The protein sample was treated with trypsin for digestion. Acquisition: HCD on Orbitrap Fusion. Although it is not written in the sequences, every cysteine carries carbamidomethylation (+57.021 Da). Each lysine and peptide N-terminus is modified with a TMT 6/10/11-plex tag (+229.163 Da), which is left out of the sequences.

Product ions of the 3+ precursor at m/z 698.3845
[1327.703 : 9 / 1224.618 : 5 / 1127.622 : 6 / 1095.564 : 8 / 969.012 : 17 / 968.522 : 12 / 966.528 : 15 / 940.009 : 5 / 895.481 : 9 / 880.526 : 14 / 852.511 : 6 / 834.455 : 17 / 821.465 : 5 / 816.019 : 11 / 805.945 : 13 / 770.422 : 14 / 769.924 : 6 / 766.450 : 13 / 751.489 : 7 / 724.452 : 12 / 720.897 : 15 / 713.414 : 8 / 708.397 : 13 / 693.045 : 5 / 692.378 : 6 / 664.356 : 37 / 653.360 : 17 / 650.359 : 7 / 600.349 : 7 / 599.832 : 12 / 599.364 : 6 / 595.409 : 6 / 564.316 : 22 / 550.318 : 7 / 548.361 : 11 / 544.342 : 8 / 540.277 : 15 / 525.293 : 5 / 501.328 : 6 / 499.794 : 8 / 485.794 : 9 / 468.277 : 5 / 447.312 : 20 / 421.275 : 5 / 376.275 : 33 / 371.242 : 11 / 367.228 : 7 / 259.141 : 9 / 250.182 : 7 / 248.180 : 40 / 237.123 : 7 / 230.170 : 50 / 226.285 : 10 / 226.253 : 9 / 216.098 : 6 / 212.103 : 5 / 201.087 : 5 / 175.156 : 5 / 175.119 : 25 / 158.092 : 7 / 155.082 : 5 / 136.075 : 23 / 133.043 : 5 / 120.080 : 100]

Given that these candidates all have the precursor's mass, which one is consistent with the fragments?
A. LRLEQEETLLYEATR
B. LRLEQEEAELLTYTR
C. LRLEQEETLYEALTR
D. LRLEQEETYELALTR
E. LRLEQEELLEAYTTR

Pick B, LRLEQEEAELLTYTR. b and y ions matched to peaks: 9 for A, 17 for B, 9 for C, 9 for D and 10 for E.

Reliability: 0.99
Fragment ions: 175.119 -> y1; 540.277 -> y4; 653.360 -> y5; 766.450 -> y6; 895.481 -> y7; 966.528 -> y8; 1095.564 -> y9; 1224.618 -> y10; 250.182 -> b2++; 371.242 -> b4++; 499.794 -> b6++; 1127.622 -> b7; 564.316 -> b7++; 599.832 -> b8++; 1327.703 -> b9; 664.356 -> b9++; 720.897 -> b10++; 158.092 -> y1-NH3; 259.141 -> y2-NH3; 595.409 -> b3-NH3; 724.452 -> b4-NH3; 852.511 -> b5-NH3; 692.378 -> p-H2O+++; 136.075 -> Imm-Y; 230.170 -> tag ion